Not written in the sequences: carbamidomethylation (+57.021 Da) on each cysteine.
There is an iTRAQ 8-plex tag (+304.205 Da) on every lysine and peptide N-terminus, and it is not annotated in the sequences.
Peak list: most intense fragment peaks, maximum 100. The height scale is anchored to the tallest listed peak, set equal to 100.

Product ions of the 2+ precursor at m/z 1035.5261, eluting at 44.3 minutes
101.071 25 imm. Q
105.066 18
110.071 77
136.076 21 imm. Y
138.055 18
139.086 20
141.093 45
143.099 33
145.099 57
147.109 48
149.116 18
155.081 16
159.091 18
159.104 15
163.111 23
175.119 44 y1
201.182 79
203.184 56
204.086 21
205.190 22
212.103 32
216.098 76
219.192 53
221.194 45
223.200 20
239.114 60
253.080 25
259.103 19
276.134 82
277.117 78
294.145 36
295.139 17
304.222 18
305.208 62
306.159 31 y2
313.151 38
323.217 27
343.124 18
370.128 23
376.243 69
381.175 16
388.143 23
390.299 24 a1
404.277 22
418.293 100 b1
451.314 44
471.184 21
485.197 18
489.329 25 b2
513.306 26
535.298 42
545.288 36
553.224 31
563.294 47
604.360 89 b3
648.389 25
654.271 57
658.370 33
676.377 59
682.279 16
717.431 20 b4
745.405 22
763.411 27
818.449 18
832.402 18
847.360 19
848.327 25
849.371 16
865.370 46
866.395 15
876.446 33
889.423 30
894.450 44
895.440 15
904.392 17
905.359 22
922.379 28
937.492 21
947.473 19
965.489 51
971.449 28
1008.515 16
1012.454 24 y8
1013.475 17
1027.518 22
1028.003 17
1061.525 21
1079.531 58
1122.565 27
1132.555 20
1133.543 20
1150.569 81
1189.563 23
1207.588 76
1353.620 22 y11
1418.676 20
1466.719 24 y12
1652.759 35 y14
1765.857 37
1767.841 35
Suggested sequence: IADINQVYTQNAEMR, probability 65%

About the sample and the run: The sample under study is from Penaeus vannamei. Conditions of this sample: material: hepatopancreas; treatment: white spot syndrome virus infection; time: 12 h post infection. Digested with trypsin. Data acquired on Q Exactive HF.